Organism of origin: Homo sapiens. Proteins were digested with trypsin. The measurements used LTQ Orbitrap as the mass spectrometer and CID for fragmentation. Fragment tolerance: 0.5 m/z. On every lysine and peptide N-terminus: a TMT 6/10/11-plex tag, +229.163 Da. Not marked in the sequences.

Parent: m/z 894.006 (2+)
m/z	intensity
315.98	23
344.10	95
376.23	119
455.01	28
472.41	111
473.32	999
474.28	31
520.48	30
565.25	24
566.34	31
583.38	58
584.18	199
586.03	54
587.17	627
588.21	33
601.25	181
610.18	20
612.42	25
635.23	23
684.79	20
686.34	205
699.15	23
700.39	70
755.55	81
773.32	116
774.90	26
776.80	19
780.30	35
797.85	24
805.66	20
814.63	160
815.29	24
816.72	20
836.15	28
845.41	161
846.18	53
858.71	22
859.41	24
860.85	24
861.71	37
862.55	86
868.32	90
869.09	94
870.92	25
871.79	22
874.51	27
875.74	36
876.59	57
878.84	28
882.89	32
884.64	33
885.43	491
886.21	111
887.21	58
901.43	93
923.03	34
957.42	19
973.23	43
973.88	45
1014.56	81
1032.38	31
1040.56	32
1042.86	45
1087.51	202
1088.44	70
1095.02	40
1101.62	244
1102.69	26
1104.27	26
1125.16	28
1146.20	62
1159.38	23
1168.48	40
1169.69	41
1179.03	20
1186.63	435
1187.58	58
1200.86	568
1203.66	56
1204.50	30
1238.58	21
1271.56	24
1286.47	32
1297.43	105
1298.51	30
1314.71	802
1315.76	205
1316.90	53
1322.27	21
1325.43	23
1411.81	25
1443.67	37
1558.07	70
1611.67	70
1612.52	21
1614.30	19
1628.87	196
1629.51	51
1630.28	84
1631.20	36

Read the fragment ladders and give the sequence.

The neutral mass of the precursor (m/z 894.006, 2+) is 1785.997 Da.

Series: y; read from: C-terminus; start: water plus a proton (19.018):
y1 376.23: +357.21 = K(+229.16)
y2 473.32: +97.09 = P
y3 601.25: +127.93 = Q
y4 700.39: +99.14 = V
y5 814.63: +114.24 = N
y6 901.43: +86.80 = S
y7 1014.56: +113.13 = L/I
y8 1101.62: +87.06 = S
y9 1200.86: +99.24 = V
y11 1443.67: +242.81 = possibly D + Q, or E + N, or G + W, or R + S
Remaining mass between the last y ion and MH+: 343.33 = N with the terminal +229.16

b ladder from the N-terminus, baseline proton = 1.007:
b1 344.10: +343.09 = N with the terminal +229.16
b2 472.41: +128.31 = Q
b3 587.17: +114.76 = D
b4 686.34: +99.17 = V
b5 773.32: +86.98 = S
b(n) 1087.51: +314.19 = possibly Q + W
b(n) 1186.63: +99.12 = V
b(n) 1314.71: +128.08 = Q
b(n) 1411.81: +97.10 = P
From the last b ion up to MH+ less water: 357.18 = K(+229.16)

The match is NQDVSISNVQPK (calculated mass 1785.999 Da). The ladders do not distinguish L from I.

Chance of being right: 99%
Assigned peaks:
  344.10 b1
  376.23 y1
  472.41 b2
  473.32 y2
  474.28 y2 M+1
  583.38 y3-H2O
  587.17 b3
  588.21 b3 M+1
  601.25 y3
  686.34 b4
  700.39 y4
  755.55 b5-H2O
  773.32 b5
  814.63 y5
  868.32 b6-H2O
  885.43 precursor-H2O++
  901.43 y6
  1014.56 y7
  1087.51 b8
  1088.44 b8 M+1
  1101.62 y8
  1102.69 y8 M+1
  1168.48 b9-H2O
  1169.69 b9-NH3
  1186.63 b9
  1187.58 b9 M+1
  1200.86 y9
  1314.71 b10
  1411.81 b11
  1443.67 y11